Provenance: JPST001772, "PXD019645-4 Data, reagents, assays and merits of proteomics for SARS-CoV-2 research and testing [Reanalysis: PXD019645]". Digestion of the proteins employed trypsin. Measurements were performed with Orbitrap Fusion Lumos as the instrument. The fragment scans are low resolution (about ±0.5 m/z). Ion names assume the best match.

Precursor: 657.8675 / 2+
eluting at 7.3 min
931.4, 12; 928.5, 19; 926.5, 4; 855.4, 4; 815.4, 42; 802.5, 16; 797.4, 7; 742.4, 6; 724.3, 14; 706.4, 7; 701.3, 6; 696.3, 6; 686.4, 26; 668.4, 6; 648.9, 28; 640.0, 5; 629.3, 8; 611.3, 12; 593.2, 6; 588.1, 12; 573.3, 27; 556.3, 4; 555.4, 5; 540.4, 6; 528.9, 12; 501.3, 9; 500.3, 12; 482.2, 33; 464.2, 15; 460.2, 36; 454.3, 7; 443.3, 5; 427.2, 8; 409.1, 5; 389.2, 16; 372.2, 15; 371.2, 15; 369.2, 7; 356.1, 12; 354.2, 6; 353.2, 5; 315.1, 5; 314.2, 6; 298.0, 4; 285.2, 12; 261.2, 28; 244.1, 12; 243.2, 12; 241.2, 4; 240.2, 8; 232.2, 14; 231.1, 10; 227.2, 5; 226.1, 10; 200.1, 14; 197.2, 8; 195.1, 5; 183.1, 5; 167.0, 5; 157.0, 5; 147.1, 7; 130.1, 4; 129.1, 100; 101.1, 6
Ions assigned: 147.1 (y1), 261.2 (y2), 389.2 (y3), 460.2 (y4), 573.3 (y5), 686.4 (y6), 815.4 (y7), 928.5 (y8), 528.9 (y9 2+), 500.3 (b4), 629.3 (b5), 742.4 (b6), 855.4 (b7), 926.5 (b8), 129.1 (y1-H2O), 243.2 (y2-H2O), 244.1 (y2-NH3), 371.2 (y3-H2O), 443.3 (y4-NH3), 668.4 (y6-H2O), 797.4 (y7-H2O), 369.2 (b3-H2O), 482.2 (b4-H2O), 611.3 (b5-H2O), 231.1 (a2), 648.9 (parent-H2O 2+)
Sequences that fit:
#1 EEKLELLAQNK, probability 99%
Formula: C57H99N15O20; Mass error: +1.0 ppm; Matched intensity: 62%; Bonds covered: 9 of 10; Measured neutral mass: 1313.720 Da